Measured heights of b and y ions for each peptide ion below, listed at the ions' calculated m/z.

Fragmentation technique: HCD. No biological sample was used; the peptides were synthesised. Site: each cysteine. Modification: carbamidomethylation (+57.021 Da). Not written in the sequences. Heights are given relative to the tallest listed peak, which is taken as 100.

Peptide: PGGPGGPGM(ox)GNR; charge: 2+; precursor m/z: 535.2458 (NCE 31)
155.081,38 b2
175.119,18 y1
212.103,52 b3
324.150,14 y6++
346.183,10 y3
366.177,20 b5
423.199,25 b6
429.698,100 y9++
458.209,85 y10++
647.293,51 y6
704.314,28 y7
761.336,23 y8
858.389,29 y9
915.410,22 y10
972.432,40 y11

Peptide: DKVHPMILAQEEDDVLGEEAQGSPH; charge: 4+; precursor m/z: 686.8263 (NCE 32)
156.077,78 y1
244.129,9 b2
253.130,100 y2
263.124,3 y5++
298.643,4 y6++
340.162,13 y3
343.198,4 b3
397.183,56 y4
411.221,7 b7++
421.557,5 b11+++
456.196,3 y9++
464.571,3 b12+++
467.763,8 b8++
480.257,31 b4
502.913,3 b13+++
503.281,13 b9++
512.738,8 y10++
525.242,22 y5
567.310,22 b10++
596.279,38 y6
631.832,27 b11++
696.353,12 b12++
708.350,7 b6
725.321,21 y7
753.867,8 b13++
802.381,7 b22+++
811.380,91 b14++
821.434,18 b7
854.364,10 y8
860.914,32 b15++
911.385,70 y9
917.456,11 b16++
934.518,16 b8
945.967,9 b17++
1005.555,14 b9
1010.488,8 b18++
1024.469,22 y10
1075.010,4 b19++
1133.614,10 b10

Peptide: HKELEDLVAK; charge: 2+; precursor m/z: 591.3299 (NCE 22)
147.113,29 y1
218.150,36 y2
266.161,84 b2
317.218,6 y3
395.204,13 b3
430.302,35 y4
433.224,4 b7++
482.759,7 b8++
508.288,7 b4
518.277,11 b9++
522.800,79 y9++
545.329,9 y5
637.330,10 b5
674.372,6 y6
752.357,27 b6
787.456,17 y7
865.441,6 b7
916.499,100 y8
964.510,27 b8
1035.547,19 b9
1044.594,21 y9

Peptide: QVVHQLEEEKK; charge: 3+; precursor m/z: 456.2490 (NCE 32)
138.108,4 y2++
147.113,69 y1
228.134,13 b2
275.208,76 y2
331.671,7 y5++
388.213,9 y6++
404.250,36 y3
452.243,11 y7++
464.262,36 b4
520.772,100 y8++
533.293,69 y4
570.306,73 y9++
592.320,49 b5
610.817,20 b10++
619.841,11 y10++
662.336,87 y5
775.420,58 y6
903.478,31 y7
1040.537,4 y8

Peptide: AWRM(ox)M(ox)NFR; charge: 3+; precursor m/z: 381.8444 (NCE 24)
175.119,9 y1
207.616,1 b3++
258.124,10 b2
281.134,3 b4++
322.187,13 y2
414.225,4 b3
436.230,14 y3
443.705,100 y6++
536.744,86 y7++
561.260,1 b4
583.266,3 y4
730.301,1 y5

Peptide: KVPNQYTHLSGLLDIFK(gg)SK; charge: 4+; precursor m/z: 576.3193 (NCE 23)
147.113,1 y1
228.171,2 b2
234.145,8 y2
312.179,13 y4++
368.721,11 y5++
390.208,2 b10+++
426.235,5 y6++
476.283,23 y3
482.777,3 y7++
484.605,1 b13+++
522.947,3 b14+++
541.293,1 b9++
560.642,1 b15+++
567.325,1 b5
584.809,1 b10++
613.320,8 b11++
623.351,55 y4
669.862,45 b12++
690.377,4 b17+++
692.369,9 y17+++
719.388,1 b18+++
725.392,2 y18+++
726.404,18 b13++
736.435,10 y5
783.917,100 b14++
840.459,26 b15++
851.462,12 y6
913.994,3 b16++